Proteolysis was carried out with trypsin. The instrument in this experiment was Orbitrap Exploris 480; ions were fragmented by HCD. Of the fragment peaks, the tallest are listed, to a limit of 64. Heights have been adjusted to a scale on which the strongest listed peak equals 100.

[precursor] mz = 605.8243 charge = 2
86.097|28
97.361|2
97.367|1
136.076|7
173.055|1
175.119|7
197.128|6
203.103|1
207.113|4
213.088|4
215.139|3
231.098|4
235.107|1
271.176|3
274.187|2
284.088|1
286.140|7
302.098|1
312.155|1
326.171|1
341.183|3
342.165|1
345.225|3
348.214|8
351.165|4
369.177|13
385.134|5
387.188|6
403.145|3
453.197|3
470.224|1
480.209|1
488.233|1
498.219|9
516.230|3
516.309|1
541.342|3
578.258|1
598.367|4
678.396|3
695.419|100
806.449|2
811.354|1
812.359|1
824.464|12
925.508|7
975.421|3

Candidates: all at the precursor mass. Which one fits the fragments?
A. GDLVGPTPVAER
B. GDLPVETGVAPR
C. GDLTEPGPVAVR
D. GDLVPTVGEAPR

C

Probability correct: 99%
Ions assigned:
86.097 imm(L/I)
173.055 b2
175.119 y1
197.128 internal PV
203.103 internal TE-CO
213.088 internal TE-H2O
215.139 internal LT
231.098 internal TE
274.187 y2
286.140 b3
345.225 y3
348.214 y7 2+
369.177 b4-H2O
387.188 b4
488.233 a5
498.219 b5-H2O
516.230 b5
541.342 y5
598.367 y6
678.396 y7-NH3
695.419 y7
806.449 y8-H2O
824.464 y8
925.508 y9